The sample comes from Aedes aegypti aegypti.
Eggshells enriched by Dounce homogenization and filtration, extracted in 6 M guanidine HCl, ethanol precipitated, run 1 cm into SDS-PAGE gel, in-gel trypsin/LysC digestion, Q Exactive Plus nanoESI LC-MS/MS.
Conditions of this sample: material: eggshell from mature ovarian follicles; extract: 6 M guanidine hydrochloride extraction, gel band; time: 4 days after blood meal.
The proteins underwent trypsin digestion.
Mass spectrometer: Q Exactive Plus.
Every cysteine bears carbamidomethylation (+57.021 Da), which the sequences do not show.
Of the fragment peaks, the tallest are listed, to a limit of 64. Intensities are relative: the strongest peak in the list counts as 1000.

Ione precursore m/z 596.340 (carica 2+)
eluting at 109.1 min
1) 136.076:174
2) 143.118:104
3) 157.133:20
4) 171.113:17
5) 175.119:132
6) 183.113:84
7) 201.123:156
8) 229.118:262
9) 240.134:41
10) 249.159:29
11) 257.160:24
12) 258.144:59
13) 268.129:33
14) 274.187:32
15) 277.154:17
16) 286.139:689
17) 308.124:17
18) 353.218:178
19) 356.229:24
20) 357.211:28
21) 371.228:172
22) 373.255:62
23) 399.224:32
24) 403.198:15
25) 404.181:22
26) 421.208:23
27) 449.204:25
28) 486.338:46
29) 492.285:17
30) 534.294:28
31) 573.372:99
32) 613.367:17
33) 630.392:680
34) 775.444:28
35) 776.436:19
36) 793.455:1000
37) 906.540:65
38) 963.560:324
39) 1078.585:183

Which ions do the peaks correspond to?
175.119 y_1; 274.187 y_2; 373.255 y_3; 486.338 y_4; 573.372 y_5; 630.392 y_6; 793.455 y_7; 906.540 y_8; 963.560 y_9; 1078.585 y_10; 229.118 b_2; 286.139 b_3; 399.224 b_4; 257.160 y_2-NH3; 356.229 y_3-NH3; 613.367 y_6-NH3; 775.444 y_7-H2O; 776.436 y_7-NH3; 268.129 b_3-H2O; 201.123 a_2; 258.144 a_3; 371.228 a_4; 143.118 GL-CO internal; 171.113 GL internal; 249.159 LY-CO internal; 277.154 LY internal; 308.124 YGS internal; 357.211 GSIV internal; 421.208 LYGS internal; 449.204 DGLY internal; 136.076 immonium Y

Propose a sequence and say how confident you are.
LDGLYGSIVVR
How sure: firm
Also possible: none close